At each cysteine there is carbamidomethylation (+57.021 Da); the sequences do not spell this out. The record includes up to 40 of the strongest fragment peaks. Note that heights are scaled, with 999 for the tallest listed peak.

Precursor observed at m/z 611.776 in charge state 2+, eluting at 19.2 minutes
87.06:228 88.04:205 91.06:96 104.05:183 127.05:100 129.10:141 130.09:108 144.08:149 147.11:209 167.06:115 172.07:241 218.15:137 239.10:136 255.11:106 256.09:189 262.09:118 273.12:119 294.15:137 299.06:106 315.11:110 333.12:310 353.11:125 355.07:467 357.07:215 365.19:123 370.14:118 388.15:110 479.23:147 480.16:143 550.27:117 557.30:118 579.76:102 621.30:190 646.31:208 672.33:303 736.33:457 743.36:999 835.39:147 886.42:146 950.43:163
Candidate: NGTDVDAANAM(+15.99)K (confidence 90%)
Mods: oxidation on M11
Chemical formula: C47H79N15O21S
Intensity explained: 58%
Backbone bonds with an ion: 10 of 11
Precursor neutral mass: 1221.537 Da
Residues whose order the peaks leave open: N1-G2
Fragment ions:
m/z 87.06: a1
m/z 88.04: immonium D
m/z 104.05: immonium M
m/z 129.10: y1-18
m/z 130.09: y1-17
m/z 144.08: a2
m/z 147.11: y1
m/z 172.07: b2
m/z 255.11: b3-18
m/z 256.09: b3-17
m/z 273.12: b3
m/z 294.15: y2
m/z 333.12: internal NAM(+15.99)
m/z 365.19: y3
m/z 370.14: b4-18
m/z 388.15: b4
m/z 479.23: y4
m/z 550.27: y5
m/z 557.30: y6-64
m/z 621.30: y6
m/z 672.33: y7-64
m/z 736.33: y7
m/z 835.39: y8
m/z 886.42: y9-64
m/z 950.43: y9

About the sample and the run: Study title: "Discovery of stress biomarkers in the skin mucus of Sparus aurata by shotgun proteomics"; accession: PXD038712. The analysed material came from Sparus aurata. Recorded for this sample: material: skin mucus; treatment: hypoxia. Cleavage enzyme: trypsin. Recorded on Q Exactive.